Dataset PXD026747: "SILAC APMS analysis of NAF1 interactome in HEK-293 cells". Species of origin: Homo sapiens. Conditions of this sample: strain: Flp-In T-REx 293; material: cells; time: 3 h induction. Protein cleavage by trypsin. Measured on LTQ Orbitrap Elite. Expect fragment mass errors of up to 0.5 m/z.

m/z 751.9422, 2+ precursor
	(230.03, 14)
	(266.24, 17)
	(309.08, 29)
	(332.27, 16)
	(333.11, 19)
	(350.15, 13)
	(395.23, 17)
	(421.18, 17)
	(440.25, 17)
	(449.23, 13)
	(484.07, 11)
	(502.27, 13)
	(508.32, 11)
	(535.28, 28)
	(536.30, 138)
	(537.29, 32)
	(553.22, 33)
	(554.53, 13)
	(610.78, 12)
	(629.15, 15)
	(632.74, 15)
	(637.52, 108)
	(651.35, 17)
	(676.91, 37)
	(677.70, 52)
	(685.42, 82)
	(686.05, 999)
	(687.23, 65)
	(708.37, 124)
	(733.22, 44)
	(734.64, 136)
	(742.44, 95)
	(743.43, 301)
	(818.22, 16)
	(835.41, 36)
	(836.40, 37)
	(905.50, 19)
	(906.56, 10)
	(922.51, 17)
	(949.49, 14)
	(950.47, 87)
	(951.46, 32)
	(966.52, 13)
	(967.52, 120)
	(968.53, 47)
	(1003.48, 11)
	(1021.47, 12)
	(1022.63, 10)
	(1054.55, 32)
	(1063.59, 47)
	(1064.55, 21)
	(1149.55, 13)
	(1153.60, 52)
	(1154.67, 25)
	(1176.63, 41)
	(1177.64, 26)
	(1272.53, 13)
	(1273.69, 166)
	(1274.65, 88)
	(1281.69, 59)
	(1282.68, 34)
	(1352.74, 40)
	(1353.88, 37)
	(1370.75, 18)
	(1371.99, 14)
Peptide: K(+4)PPLLNNADSVQAK(+4)
Chance of being right: 0.99
Next best: none in contention
Mods: a SILAC label on K1 and a SILAC label on K14 | Elemental formula: C65H103[2H]8N19O21 | Theoretical neutral mass: 1501.8704 Da | Mass error: -0.4 ppm | Matched intensity: 64% | Cleavages seen: 11 of 13 | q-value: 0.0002 | Protein match: Poly [ADP-ribose] polymerase 1 (PARP1, P09874) | Organism: Homo sapiens
Peak labels:
y5+	536.30
y6+	651.35
y8+	836.40
y9+	950.47
y10+	1063.59
y11+	1176.63
y12+	1273.69
y12++	637.52
y13++	686.05
b9+	967.52
b10+	1054.55
b11+	1153.60
b12+	1281.69
b3-H2O+	309.08
b5-H2O+	535.28
b8-NH3+	835.41
parent-H2O++	742.44
y5+ isotope	537.29
y9+ isotope	951.46
b9+ isotope	968.53
y10+ isotope	1064.55
b11+ isotope	1154.67
y11+ isotope	1177.64
y12+ isotope	1274.65
b12+ isotope	1282.68